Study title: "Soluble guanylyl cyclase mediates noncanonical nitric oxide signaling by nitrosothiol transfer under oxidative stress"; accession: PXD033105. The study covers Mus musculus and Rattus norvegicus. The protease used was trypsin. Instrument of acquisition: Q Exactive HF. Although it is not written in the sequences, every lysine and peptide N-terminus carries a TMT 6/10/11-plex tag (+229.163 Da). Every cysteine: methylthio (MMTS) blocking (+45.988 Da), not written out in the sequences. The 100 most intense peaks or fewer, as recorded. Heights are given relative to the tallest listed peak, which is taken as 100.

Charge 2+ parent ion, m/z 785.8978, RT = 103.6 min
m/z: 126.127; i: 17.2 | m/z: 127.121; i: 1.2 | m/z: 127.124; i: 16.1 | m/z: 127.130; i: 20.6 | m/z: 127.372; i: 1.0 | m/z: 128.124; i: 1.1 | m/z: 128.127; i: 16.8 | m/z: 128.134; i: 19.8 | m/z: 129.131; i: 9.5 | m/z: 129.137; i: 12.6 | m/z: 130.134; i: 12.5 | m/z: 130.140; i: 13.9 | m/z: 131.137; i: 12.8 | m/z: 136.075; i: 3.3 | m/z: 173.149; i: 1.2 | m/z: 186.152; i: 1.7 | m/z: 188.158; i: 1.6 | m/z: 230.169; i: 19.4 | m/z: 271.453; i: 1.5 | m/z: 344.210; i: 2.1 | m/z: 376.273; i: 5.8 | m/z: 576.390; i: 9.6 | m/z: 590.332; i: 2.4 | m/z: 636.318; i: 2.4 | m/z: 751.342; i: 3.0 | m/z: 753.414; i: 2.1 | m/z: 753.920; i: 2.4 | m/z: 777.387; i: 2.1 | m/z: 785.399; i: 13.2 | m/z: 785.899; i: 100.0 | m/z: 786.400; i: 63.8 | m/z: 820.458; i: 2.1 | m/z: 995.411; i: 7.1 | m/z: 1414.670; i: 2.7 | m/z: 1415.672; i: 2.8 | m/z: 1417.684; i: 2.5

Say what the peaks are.
126.127	reporter ion
127.121	reporter ion
127.124	reporter ion
127.130	reporter ion
128.124	reporter ion
128.127	reporter ion
128.134	reporter ion
129.131	reporter ion
129.137	reporter ion
130.134	reporter ion
130.140	reporter ion
131.137	reporter ion
136.075	imm(Y)
230.169	cleaved tag
344.210	b1
376.273	y1
576.390	y3
636.318	b3
751.342	b4
777.387	p-NH3(2+)
785.899	p(2+)
786.400	p(2+) M+1
820.458	y5
995.411	b6

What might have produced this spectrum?
NYEDEDSLK
Assignment confidence: very strong

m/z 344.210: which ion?
Assignment for m/z 344.210: b1, i.e. the first residue (N), charge 1+.

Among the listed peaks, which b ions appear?
b1, b3, b4 and b6.

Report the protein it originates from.
DNA topoisomerase 2-alpha (Top2a, Q01320, Mus musculus), residues 520 to 528; it is shared, with other genes numbering 1.

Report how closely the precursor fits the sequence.
The m/z should be 785.9037 in theory, so the error is -7.5 ppm.